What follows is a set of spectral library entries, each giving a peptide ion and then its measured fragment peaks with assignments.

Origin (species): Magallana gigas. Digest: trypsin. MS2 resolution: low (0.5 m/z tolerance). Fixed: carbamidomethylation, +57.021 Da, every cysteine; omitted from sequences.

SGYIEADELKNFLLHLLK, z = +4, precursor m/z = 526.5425
- pk 249.3 1.5
- pk 263.2 1.7
- pk 277.2 1.2
- pk 308.2 8.2 b3
- pk 309.3 1.2
- pk 393.3 1.6
- pk 414.4 1.3
- pk 421.3 3.2 b4
- pk 486.5 1.3
- pk 490.9 36.7
- pk 495.2 1.6
- pk 498.4 1.3
- pk 499.3 1.1
- pk 508.0 2.1
- pk 509.3 3.0
- pk 510.5 2.6
- pk 511.7 1.2
- pk 517.2 2.3
- pk 518.5 4.7
- pk 519.2 6.8
- pk 550.4 1.5
- pk 555.9 23.6 y14-18^3+
- pk 556.8 1.9
- pk 561.8 25.4 y14^3+
- pk 562.5 8.4
- pk 599.6 100.0 y15^3+
- pk 600.5 8.3
- pk 623.5 2.5 y5
- pk 624.5 1.5
- pk 635.3 1.1
- pk 636.0 1.2
- pk 654.0 67.5 y16^3+
- pk 654.9 5.5
- pk 672.9 11.7 y17^3+
- pk 673.6 5.1
- pk 682.1 1.9
- pk 777.8 8.9 y13^2+
- pk 778.7 2.6
- pk 842.3 7.0 y14^2+
- pk 843.0 3.5
Match probability: 0.99

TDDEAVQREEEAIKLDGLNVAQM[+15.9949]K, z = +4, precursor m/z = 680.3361
- pk 493.3 50.5 y4
- pk 494.3 12.9 y4 13C
- pk 587.1 18.5
- pk 592.3 18.1 y5
- pk 618.5 10.0
- pk 641.6 10.0
- pk 648.4 8.4
- pk 654.2 17.1 y17^3+
- pk 660.0 13.6
- pk 662.5 9.7
- pk 664.7 16.8
- pk 667.3 10.1
- pk 671.9 25.5
- pk 672.9 10.4
- pk 691.2 9.2
- pk 696.9 26.4 y18^3+
- pk 700.9 12.1
- pk 704.1 12.4
- pk 706.5 17.0 y6
- pk 709.8 60.0 b19^3+
- pk 729.9 25.7 y19^3+
- pk 743.1 39.1 b20^3+
- pk 743.9 10.3
- pk 753.8 31.3 y20^3+
- pk 754.7 22.8
- pk 773.7 11.7 y14^2+
- pk 796.8 13.0
- pk 811.5 9.6
- pk 829.5 25.2
- pk 830.4 9.0
- pk 835.2 100.0 y22^3+
- pk 836.0 19.3
- pk 873.4 10.9
- pk 902.7 9.1 y16^2+
- pk 927.1 8.9
- pk 962.5 11.1
- pk 1007.2 16.8 b18^2+
- pk 1008.1 11.8
- pk 1064.2 51.6 b19^2+
- pk 1065.1 21.0
Match probability: 0.99

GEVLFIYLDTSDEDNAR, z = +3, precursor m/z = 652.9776
- pk 341.3 25.6
- pk 488.3 17.3
- pk 511.9 19.7 y9^2+
- pk 546.3 18.3 b5
- pk 568.5 48.2 y10^2+
- pk 601.4 32.6
- pk 621.2 26.4
- pk 627.2 20.7
- pk 630.1 17.2
- pk 631.5 30.8
- pk 635.4 45.4
- pk 640.7 57.1
- pk 641.4 85.1
- pk 643.7 31.3
- pk 644.4 33.8
- pk 659.4 36.7 b6
- pk 670.9 17.7
- pk 679.8 25.0
- pk 706.5 32.0 y12^2+
- pk 715.5 36.3
- pk 719.3 25.1 y6
- pk 720.2 26.2
- pk 736.4 24.2
- pk 751.7 32.5
- pk 752.5 20.4
- pk 771.6 19.1
- pk 780.1 37.5 y13^2+
- pk 787.6 17.4
- pk 799.8 19.1 b14^2+
- pk 806.4 17.7 y7
- pk 807.6 19.6
- pk 808.6 66.6
- pk 836.9 22.6 y14^2+
- pk 858.2 100.0
- pk 871.7 30.2
- pk 872.5 35.7
- pk 887.2 32.9
- pk 892.8 21.1
- pk 1022.4 46.8 y9
- pk 1023.4 22.6 y9 13C
Match probability: 0.99